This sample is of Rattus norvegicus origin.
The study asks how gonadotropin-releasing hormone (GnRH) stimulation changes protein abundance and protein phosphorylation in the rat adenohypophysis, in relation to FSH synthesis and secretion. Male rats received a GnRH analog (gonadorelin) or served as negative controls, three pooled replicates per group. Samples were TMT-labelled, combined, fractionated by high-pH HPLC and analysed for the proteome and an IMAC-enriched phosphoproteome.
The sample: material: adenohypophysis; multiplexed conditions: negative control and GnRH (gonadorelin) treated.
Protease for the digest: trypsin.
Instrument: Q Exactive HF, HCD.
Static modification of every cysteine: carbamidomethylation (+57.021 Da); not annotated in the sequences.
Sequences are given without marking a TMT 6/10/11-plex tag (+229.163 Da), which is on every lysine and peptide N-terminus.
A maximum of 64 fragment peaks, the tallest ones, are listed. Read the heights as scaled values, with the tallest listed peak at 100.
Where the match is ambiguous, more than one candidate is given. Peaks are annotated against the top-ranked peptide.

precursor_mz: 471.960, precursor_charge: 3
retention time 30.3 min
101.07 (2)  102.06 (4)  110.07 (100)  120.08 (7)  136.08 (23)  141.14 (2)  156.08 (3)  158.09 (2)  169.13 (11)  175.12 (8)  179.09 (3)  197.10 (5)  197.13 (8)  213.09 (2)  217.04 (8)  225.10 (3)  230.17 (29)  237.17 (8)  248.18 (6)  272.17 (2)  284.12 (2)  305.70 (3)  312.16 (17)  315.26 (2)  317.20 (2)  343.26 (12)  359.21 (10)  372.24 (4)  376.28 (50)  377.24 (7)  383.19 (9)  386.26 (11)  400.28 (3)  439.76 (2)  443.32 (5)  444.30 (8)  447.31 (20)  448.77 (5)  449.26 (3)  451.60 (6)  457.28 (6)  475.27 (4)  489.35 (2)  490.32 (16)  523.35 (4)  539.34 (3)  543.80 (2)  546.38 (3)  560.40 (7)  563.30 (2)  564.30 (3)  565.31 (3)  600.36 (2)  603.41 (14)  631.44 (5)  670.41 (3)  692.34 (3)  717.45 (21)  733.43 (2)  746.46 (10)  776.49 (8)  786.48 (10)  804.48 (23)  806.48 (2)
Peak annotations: 110.07: immonium H | 376.28: y1 | 230.17: whole tag | 804.48: b5 | 717.45: b4 | 490.32: b2 | 603.41: b3 | 786.48: b5-H2O | 237.17: y2++ | 776.49: a5 | 120.08: immonium F | 377.24: b1 | 197.10: internal SH-CO | 225.10: internal SH | 305.70: y3++
Ranking:
1. FIINSHPK (99%)
PTMs: only the fixed ones
Cleavages seen: 7 of 7
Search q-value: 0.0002
From protein: Small ribosomal subunit protein mS39 (Ptcd3, A0A8I6ANU2)
Observed mass: 1412.858 Da
Stretches of unproven order: none